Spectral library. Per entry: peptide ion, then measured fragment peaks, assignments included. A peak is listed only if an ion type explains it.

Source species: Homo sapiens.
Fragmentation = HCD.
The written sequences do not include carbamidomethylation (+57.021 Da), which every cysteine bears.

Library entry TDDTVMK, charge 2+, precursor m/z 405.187
129.102 33% <y(1)-H2O> | 130.086 33% <y(1)-NH3> | 147.112 66% <y(1)> | 189.086 39% <a(2)> | 199.071 12% <b(2)-H2O> |
217.081 46% <b(2)> | 260.141 8% <y(2)-H2O> | 278.152 63% <y(2)> | 298.138 21% <internal DTV-H2O> | 314.097 15% <b(3)-H2O> |
316.149 17% <internal DTV> | 332.108 20% <b(3)> | 377.219 14% <y(3)> | 415.143 7% <b(4)-H2O> | 431.176 11% <internal DDTV> |
433.155 6% <b(4)> | 478.267 35% <y(4)> | 514.213 3% <b(5)-H2O> | 575.284 8% <y(5)-H2O> | 593.294 100% <y(5)> |
690.309 13% <y(6)-H2O> | 708.320 99% <y(6)>
Confidence: very high

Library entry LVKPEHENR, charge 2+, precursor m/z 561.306
110.071 13% <imm. H> | 158.092 2% <y(1)-NH3> | 175.119 11% <y(1)> | 185.164 23% <a(2)> | 213.159 6% <b(2)> |
226.155 3% <internal KP> | 227.102 2% <internal PE> | 228.170 7% <internal VK> | 289.161 7% <y(2)> | 391.184 8% <y(6)^2> |
418.200 3% <y(3)> | 455.229 16% <y(7)^2> | 493.204 3% <internal PEHE> | 555.262 14% <y(4)> | 684.307 9% <y(5)> |
764.328 5% <y(6)-NH3> | 781.357 100% <y(6)> | 909.451 14% <y(7)> | 1008.514 2% <y(8)>
Confidence: very high